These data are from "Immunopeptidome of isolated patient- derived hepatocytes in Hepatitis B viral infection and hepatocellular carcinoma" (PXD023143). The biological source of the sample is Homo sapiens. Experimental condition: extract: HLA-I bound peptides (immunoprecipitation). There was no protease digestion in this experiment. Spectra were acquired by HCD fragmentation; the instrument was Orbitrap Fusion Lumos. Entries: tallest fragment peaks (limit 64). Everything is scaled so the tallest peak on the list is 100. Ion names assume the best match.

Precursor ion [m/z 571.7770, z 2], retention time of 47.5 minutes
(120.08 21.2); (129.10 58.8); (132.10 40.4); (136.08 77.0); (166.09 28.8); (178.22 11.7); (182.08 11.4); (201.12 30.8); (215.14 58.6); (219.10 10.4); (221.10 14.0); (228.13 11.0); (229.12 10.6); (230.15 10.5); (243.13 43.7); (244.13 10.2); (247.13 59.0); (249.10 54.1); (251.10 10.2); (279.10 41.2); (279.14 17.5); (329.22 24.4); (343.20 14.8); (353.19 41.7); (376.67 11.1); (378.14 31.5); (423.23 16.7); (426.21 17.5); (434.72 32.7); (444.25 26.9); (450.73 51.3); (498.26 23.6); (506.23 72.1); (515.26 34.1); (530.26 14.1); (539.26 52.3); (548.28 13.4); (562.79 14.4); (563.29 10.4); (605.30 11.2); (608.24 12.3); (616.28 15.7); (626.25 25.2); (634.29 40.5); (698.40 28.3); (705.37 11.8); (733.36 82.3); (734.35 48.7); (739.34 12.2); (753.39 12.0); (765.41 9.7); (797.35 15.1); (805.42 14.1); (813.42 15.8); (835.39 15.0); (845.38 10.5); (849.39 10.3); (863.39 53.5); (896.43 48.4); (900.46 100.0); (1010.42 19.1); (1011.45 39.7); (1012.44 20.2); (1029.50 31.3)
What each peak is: 132.10 -> y1+ | 136.08 -> Y immonium | 221.10 -> a2+ | 229.12 -> y2-H2O+ | 247.13 -> y2+ | 249.10 -> b2+ | 378.14 -> b3+ | 506.23 -> b4+ | 616.28 -> b5-H2O+ | 634.29 -> b5+ | 705.37 -> a6+ | 733.36 -> b6+ | 765.41 -> y6+ | 896.43 -> b7+ | 1011.45 -> b8+
Peptide call: [Gln->pyro-Glu]-QHEKQVYDI
How sure: 99%
Elemental formula: C51H75N13O17; Monoisotopic mass: 1141.5404 Da; Share of listed intensity explained: 33%; Backbone bonds with an ion: 7 of 8; Source protein: Alkyldihydroxyacetonephosphate synthase, peroxisomal (AGPS, O00116); Position in protein: 479-487; Organism: Homo sapiens; Order taken from the database: Q1-H2
Looks chimeric with: YRDIGEEM[Oxidation]L [z=2] - 279.14 -> y2+ | 548.28 -> b4+ | 605.30 -> b5+ | 863.39 -> b7+ | 1010.42 -> b8+